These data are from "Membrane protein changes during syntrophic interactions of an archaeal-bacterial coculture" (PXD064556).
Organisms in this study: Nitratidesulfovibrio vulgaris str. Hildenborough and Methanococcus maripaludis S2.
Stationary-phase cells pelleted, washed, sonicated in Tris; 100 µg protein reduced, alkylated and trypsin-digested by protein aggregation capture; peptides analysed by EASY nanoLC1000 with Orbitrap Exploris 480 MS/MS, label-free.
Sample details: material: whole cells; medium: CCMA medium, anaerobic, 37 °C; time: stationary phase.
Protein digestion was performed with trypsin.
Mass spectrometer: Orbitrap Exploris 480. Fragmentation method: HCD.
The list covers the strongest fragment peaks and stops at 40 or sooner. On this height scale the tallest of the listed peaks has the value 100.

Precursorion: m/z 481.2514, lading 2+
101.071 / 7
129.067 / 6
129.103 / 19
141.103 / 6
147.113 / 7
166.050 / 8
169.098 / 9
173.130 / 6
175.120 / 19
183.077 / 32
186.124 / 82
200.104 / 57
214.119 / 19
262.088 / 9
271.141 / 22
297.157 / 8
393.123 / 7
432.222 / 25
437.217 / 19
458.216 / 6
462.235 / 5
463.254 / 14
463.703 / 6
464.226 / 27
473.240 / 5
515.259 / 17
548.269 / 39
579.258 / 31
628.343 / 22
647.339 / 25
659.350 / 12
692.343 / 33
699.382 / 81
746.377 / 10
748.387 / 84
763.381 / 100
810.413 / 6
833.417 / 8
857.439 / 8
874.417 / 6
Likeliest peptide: NVTVGSQEK
Est. probability: 0.99
Mods: none | Chemical formula: C39H68N12O16 | Precursor mass error: +0.6 ppm | Bonds covered: 4 of 8 | Protein match: Uncharacterized protein (DVU_2717, Q727Y7) | Organism: Nitratidesulfovibrio vulgaris
Annotation: immonium Q at 101.07, y1-18 at 129.10, y1 at 147.11, a2 at 186.12, b2 at 214.12, b3-18 at 297.16, y4-18 at 473.24, y5 at 548.27, y6 at 647.34, y7 at 748.39